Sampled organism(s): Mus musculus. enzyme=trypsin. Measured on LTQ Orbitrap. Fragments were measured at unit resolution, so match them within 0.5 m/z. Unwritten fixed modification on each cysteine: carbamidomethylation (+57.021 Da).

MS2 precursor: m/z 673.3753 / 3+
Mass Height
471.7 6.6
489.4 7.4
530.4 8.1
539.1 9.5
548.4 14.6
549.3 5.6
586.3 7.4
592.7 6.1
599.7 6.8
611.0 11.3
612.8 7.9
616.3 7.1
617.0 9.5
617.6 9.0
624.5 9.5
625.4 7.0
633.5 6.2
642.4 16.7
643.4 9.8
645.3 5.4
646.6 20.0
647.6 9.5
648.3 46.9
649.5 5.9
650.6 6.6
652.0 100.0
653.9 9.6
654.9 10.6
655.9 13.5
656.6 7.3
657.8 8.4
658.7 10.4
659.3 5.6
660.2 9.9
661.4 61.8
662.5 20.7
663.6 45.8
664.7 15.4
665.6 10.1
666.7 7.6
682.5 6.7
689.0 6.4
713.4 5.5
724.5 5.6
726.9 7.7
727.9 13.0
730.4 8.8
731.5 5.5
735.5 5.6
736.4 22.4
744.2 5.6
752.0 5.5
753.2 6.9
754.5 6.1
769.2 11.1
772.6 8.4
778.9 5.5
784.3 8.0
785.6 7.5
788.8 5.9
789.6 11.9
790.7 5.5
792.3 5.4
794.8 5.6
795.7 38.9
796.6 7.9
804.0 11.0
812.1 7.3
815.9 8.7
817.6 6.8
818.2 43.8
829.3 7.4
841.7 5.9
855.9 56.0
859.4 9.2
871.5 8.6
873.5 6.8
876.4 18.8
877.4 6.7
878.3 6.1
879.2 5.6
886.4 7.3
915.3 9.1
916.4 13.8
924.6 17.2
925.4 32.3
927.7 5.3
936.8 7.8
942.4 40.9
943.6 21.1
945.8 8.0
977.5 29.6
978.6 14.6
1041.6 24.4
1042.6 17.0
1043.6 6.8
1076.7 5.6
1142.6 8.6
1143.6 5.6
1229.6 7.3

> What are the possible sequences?
AVPREELFVTSKLWNTK (confidence 99%)

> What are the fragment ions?
539.1 = y9++; 548.4 = y4+; 549.3 = y4+ iso1; 661.4 = y5+; 662.5 = y5+ iso1; 789.6 = y6+; 790.7 = y6+ iso1; 876.4 = y7+ or y14++; 924.6 = y15++ or b8-H2O+; 977.5 = y8+; 978.6 = y8+ iso1; 1041.6 = b9+; 1042.6 = b9+ iso1; 1076.7 = y9+; 1142.6 = b10+; 1143.6 = b10+ iso1; 1229.6 = b11+

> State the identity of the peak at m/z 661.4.
The peak at m/z 661.4 is y5+: the last 5 residues (LWNTK), charge 1+.

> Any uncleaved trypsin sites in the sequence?
2 missed: after R4 and K12.

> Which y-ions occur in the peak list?
y4, y5, y6, y8 and y9.

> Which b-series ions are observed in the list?
b9, b10 and b11.